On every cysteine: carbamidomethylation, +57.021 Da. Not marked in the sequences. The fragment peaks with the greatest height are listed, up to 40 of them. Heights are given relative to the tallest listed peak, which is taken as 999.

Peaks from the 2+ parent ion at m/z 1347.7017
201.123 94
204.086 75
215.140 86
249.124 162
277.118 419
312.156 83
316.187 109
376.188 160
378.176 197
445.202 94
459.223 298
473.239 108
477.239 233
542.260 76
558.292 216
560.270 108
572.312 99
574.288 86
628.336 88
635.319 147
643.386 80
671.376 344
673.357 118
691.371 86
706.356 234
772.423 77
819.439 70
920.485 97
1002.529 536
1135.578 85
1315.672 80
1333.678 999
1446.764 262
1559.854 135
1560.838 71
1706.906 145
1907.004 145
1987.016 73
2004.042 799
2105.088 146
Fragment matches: 378.18 = y_3, 635.32 = y_6, 706.36 = y_7, 819.44 = y_8, 920.49 = y_9, 1333.68 = y_13, 1446.76 = y_14, 1907.00 = y_18, 2004.04 = y_19, 1002.53 = y_19²⁺, 2105.09 = y_20, 277.12 = b_2, 376.19 = b_3, 477.24 = b_4, 691.37 = b_6, 1135.58 = b_10, 1559.85 = b_14, 201.12 = y_2-NH3, 1315.67 = y_13-H2O, 1987.02 = y_19-NH3, 459.22 = b_4-H2O, 572.31 = b_5-H2O, 673.36 = b_6-H2O, 249.12 = a_2, 215.14 = internal TI, 316.19 = internal TIT, 558.29 = internal PPSYL, 671.38 = internal PPSYLL
Proposed peptides:
* FEVTITPPSYLLPTSQTIAGTVCAK [99%]
Precursor error: -3.6 ppm
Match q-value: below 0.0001
Protein: Alpha-2-macroglobulin (DPMN_107739, A0A9D4K7I7)
Species: Dreissena polymorpha

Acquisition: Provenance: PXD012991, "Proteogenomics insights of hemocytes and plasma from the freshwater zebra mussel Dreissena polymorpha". Sample source (organism): Dreissena polymorpha. Proteogenomic study of zebra mussel hemolymph combining RNA-seq-derived protein databases with shotgun proteomics to discover immune proteins in hemocytes and plasma. Four hemolymph-derived protein samples were analysed. The digest was prepared with trypsin. The mass spectrometer was Q Exactive.